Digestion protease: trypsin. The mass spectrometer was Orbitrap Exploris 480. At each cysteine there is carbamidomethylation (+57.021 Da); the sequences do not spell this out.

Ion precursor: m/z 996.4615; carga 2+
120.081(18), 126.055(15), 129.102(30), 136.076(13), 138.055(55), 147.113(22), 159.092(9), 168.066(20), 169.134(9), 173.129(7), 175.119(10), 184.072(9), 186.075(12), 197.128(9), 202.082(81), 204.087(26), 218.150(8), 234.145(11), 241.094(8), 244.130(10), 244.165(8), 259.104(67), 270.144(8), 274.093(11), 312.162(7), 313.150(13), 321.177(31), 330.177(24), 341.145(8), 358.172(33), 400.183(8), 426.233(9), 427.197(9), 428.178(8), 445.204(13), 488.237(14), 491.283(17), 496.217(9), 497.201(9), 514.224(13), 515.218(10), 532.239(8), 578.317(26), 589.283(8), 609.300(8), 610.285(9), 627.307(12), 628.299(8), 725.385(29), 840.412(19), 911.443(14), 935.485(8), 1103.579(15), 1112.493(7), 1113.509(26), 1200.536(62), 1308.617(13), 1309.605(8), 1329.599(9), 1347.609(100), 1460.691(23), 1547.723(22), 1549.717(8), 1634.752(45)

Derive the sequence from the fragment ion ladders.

The neutral mass is 1990.908 Da for the 2+ precursor at m/z 996.4615.

y series | from C-terminus | start H2O + H+ (19.018):
y1 147.113: +128.095 = K
y2 234.145: +87.032 = S
y3 321.177: +87.032 = S
y5 491.283: +170.106 = a gap (could be A + V, or G + L/I, in either order)
y6 578.317: +87.034 = S
y7 725.385: +147.068 = F
y8 840.412: +115.027 = D
y9 911.443: +71.031 = A
y11 1113.509: +202.066 = a gap (could be A + M, or D + S, in either order)
y12 1200.536: +87.027 = S
y13 1347.609: +147.073 = F
y14 1460.691: +113.082 = L/I
y15 1547.723: +87.032 = S
y16 1634.752: +87.029 = S
Spacing between the final y ion and MH+: 357.16 = an unresolved gap

b ions, from the N-terminus, starting at a proton (1.007):
b2 202.082: +201.075 = a gap (could be N + S, in either order)
b3 259.104: +57.022 = G
b4 358.172: +99.068 = V
b5 445.204: +87.032 = S
b6 532.239: +87.035 = S

The steps fix {201.075}GVSSLFS{202.066}ADFS{170.106}SSK, where a mass stands for residues that they leave open. Leu and Ile weigh the same, so both are written L.

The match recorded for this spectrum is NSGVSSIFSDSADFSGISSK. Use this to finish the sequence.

201.075: NS, 201.075 by calculation
202.066: DS, 202.059 by calculation
170.106: GI, 170.106 by calculation
The whole peptide comes to 1990.912 Da, against 1990.908 measured.

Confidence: confident
Matched peaks: 147.113 (y1 +K), 234.145 (y2 +S), 321.177 (y3 +S), 491.283 (y5 +GI), 578.317 (y6 +S), 725.385 (y7 +F), 840.412 (y8 +D), 911.443 (y9 +A), 1113.509 (y11 +DS), 1200.536 (y12 +S), 1347.609 (y13 +F), 1460.691 (y14 +I), 1547.723 (y15 +S), 1634.752 (y16 +S), 202.082 (b2 +NS), 259.104 (b3 +G), 358.172 (b4 +V), 445.204 (b5 +S), 532.239 (b6 +S), 129.102 (y1-H2O), 1329.599 (y13-H2O), 184.072 (b2-H2O), 241.094 (b3-H2O), 341.145 (b4-NH3), 427.197 (b5-H2O), 428.178 (b5-NH3), 514.224 (b6-H2O), 627.307 (b7-H2O), 628.299 (b7-NH3), 330.177 (a4), 244.130 (internal SGV), 120.081 (imm(F))